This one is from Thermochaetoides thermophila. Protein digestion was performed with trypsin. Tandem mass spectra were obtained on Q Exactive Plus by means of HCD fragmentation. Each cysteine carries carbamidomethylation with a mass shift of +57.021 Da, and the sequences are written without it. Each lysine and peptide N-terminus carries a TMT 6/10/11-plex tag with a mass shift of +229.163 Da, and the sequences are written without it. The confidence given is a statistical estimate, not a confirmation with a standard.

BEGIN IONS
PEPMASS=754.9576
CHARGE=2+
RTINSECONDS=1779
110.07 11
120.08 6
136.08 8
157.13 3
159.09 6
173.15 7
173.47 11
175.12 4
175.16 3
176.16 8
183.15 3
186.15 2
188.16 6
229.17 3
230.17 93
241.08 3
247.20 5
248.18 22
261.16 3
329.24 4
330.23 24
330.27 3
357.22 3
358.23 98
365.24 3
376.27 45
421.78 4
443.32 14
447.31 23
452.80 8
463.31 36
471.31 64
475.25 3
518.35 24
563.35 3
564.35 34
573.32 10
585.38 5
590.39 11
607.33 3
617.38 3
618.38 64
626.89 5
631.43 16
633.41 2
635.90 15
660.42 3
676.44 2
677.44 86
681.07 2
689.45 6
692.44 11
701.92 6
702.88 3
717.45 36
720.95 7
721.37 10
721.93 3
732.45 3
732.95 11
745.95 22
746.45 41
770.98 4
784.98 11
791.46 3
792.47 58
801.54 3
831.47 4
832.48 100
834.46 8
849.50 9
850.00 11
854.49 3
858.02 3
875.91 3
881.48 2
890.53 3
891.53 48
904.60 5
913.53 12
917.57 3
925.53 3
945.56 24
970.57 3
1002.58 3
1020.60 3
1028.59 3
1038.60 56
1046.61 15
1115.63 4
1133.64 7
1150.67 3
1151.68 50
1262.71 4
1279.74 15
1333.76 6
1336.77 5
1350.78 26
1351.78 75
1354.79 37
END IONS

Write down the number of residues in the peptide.
9 residues in total.

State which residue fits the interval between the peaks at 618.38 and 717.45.
Spacing 99.07 -> valine (V), residue mass 99.07.

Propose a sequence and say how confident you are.
- QLFVDLTSK [99%]

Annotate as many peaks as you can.
120.08 is imm. F; 230.17 is cleaved tag; 261.16 is internal-LF; 330.23 is a(1); 358.23 is b(1); 376.27 is y(1); 443.32 is a(2); 463.31 is y(2); 471.31 is b(2); 475.25 is internal-LFVD; 564.35 is y(3); 590.39 is a(3); 618.38 is b(3); 677.44 is y(4); 689.45 is a(4); 717.45 is b(4); 745.95 is p-H2O++; 746.45 is p-NH3++; 792.47 is y(5); 832.48 is b(5); 891.53 is y(6); 917.57 is a(6); 945.56 is b(6); 1020.60 is y(7)-H2O; 1028.59 is b(7)-H2O; 1038.60 is y(7); 1046.61 is b(7); 1115.63 is b(8)-H2O; 1133.64 is b(8); 1151.68 is y(8)

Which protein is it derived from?
Phospho-2-dehydro-3-deoxyheptonate aldolase (CTHT_0059500, G0SES1, Chaetomium thermophilum), residues 142 to 150.

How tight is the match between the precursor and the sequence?
That is an error of -0.6 ppm, since the calculated m/z is 754.9581.